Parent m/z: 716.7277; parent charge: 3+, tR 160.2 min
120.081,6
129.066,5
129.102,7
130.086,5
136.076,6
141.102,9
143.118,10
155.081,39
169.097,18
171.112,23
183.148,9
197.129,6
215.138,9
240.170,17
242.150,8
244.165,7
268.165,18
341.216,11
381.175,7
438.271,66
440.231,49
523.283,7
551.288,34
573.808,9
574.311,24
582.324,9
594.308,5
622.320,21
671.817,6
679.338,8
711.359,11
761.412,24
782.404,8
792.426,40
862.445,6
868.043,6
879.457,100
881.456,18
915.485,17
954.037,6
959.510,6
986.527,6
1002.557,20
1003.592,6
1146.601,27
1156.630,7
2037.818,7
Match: AVAPPDAGLPLPGLPAEGSPPPK
Reliability: 99%
Could also be: none found
PTMs: none; Formula: C99H158N24O29; Calculated mass: 2147.1627 Da; Precursor error: -0.6 ppm; Protein: A-kinase anchor protein 1, mitochondrial (AKAP1, Q92667); Residues: 411-433; Measured neutral mass: 2147.161 Da; Stretches of unproven order: A1-V2, P4-D6, P10-L11, P12-G13, G18-S19, P22-K23
Peak assignments:
120.081,6 <unassigned>
129.066,5 <internal-AG>
129.102,7 <y1-H2O>
130.086,5 <y1-NH3>
136.076,6 <unassigned>
141.102,9 <internal-AP-CO>
143.118,10 <a2>
155.081,39 <internal-PG>
169.097,18 <internal-AP>
171.112,23 <b2>
183.148,9 <unassigned>
197.129,6 <unassigned>
215.138,9 <unassigned>
240.170,17 <unassigned>
242.150,8 <b3>
244.165,7 <y2>
268.165,18 <internal-VAP>
341.216,11 <y3>
381.175,7 <internal-APPD>
438.271,66 <y4>
440.231,49 <y9++>
523.283,7 <a6>
551.288,34 <b6>
573.808,9 <y12++>
574.311,24 <unassigned>
582.324,9 <y6>
594.308,5 <unassigned>
622.320,21 <b7>
671.817,6 <unassigned>
679.338,8 <b8>
711.359,11 <y7>
761.412,24 <unassigned>
782.404,8 <y8>
792.426,40 <b9>
862.445,6 <y9-NH3>
868.043,6 <unassigned>
879.457,100 <y9>
881.456,18 <unassigned>
915.485,17 <unassigned>
954.037,6 <unassigned>
959.510,6 <unassigned>
986.527,6 <unassigned>
1002.557,20 <b11>
1003.592,6 <unassigned>
1146.601,27 <y12>
1156.630,7 <b13>
2037.818,7 <unassigned>

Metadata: The sample was taken from Homo sapiens. Sample details: method: Q Exactive, LC-MS/MS. The method of fragmentation was HCD.